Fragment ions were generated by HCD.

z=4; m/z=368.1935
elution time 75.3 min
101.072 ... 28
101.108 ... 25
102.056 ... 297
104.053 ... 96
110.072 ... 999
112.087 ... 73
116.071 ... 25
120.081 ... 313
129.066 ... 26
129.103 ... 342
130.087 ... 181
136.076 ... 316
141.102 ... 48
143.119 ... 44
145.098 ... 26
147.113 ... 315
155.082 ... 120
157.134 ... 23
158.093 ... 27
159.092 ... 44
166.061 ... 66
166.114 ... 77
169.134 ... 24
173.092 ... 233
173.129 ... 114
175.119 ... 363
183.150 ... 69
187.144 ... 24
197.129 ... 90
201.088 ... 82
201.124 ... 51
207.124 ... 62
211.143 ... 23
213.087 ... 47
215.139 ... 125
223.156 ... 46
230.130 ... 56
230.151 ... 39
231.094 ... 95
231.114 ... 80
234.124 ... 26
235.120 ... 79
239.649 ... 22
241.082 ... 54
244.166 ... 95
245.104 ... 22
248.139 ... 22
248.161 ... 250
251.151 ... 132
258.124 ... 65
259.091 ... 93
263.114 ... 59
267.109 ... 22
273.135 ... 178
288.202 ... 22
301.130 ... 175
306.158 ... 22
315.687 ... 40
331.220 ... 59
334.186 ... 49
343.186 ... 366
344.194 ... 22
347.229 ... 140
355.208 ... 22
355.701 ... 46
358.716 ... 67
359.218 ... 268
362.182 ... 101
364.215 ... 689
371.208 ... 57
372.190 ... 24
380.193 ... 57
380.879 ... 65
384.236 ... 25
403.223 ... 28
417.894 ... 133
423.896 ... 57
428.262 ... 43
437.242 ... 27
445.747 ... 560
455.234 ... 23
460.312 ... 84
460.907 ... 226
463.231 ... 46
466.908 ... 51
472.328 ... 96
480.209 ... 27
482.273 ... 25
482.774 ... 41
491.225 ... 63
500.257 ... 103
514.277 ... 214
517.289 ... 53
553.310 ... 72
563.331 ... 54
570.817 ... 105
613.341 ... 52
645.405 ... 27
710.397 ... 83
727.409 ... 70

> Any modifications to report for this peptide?
None.

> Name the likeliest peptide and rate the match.
AEELHYPLGERR
Confidence: 99%

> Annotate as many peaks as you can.
imm. E 102.056, imm. H 110.072, imm. R-NH3 112.087, imm. Y 136.076, y1-NH3 158.093, y2 2+ 166.114, a2 173.092, y1 175.119, internal PL-CO 183.150, b2 201.088, internal PL 211.143, internal LH-CO 223.156, internal EE-H2O 241.082, internal LH 251.151, internal EE 259.091, internal HY-CO 273.135, internal HY 301.130, y5 2+ 315.687, y2 331.220, y8 3+ 343.186, y6-H2O 2+ 355.208, y6-NH3 2+ 355.701, internal ELH-H2O 362.182, y6 2+ 364.215, internal ELH 380.193, y9 3+ 380.879, y10 3+ 423.896, y7 2+ 445.747, y11 3+ 466.908, y4-NH3 500.257, y8 2+ 514.277, y4 517.289, internal PLGER 553.310, y9 2+ 570.817, y5-NH3 613.341, y6-NH3 710.397